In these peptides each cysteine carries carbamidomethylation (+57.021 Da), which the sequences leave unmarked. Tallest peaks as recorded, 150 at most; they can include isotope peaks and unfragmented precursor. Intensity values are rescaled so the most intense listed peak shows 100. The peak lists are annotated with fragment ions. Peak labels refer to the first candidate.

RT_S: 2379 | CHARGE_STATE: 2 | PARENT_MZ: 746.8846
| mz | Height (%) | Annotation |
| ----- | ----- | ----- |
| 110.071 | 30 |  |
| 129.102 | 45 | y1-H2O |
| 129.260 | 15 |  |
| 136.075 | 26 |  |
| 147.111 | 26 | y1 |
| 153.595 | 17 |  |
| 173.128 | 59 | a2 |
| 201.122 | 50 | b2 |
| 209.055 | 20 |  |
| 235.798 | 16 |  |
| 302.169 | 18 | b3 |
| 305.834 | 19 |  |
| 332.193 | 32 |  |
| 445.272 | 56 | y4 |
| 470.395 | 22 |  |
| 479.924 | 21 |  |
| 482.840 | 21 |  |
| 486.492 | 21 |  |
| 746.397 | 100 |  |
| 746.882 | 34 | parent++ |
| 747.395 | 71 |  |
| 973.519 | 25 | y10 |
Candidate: TVTAM(+15.99)TGAEGLAQVK
Probability correct: 0.90
Elemental formula: C62H109N17O23S; Backbone bonds with an ion: 5 of 14; Taxon: Nitrospira moscoviensis; Residues whose order the peaks leave open: T1-V2, A4-M5, T6-L11, A12-V14

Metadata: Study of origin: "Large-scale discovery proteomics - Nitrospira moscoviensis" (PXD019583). organism=Nitrospira moscoviensis. Proteolytic enzyme: trypsin. The instrument in this experiment was Q Exactive.